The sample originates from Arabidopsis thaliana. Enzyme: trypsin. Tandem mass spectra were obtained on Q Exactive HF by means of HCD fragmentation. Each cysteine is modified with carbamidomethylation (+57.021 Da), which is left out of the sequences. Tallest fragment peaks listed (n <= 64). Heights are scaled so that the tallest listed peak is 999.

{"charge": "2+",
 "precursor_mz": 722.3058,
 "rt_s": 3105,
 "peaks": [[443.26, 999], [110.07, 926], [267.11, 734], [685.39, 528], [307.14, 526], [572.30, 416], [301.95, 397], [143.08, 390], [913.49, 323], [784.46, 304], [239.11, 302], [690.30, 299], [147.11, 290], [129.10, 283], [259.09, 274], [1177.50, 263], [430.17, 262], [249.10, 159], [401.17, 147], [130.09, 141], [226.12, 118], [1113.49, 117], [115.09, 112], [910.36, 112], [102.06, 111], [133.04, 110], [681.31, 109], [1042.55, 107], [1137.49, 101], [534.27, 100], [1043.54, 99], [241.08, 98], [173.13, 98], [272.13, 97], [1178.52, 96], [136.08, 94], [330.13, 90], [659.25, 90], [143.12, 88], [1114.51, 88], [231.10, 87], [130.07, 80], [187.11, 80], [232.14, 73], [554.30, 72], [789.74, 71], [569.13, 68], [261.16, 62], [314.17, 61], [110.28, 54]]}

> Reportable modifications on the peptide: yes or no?
The answer is yes: oxidation on M4.

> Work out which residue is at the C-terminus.
K = lysine.

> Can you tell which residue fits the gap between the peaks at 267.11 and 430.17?
The distance between the peaks is 163.06, which fits the residue mass of tyrosine (Y), 163.06.

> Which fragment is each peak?
  102.06 Imm-E
  110.07 Imm-H
  129.10 y(1)-H2O
  130.09 y(1)-NH3
  133.04 Imm-C(cam)
  136.08 Imm-Y
  147.11 y(1)
  239.11 a(2)
  249.10 b(2)-H2O
  267.11 b(2)
  307.14 y(2)
  430.17 b(3)
  534.27 y(4)
  690.30 precursor-CH4SO^2
  1177.50 y(9)

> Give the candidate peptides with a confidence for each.
1. HEYM(+15.99)GFENLCK (prob. 99%)

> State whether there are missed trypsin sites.
There are none.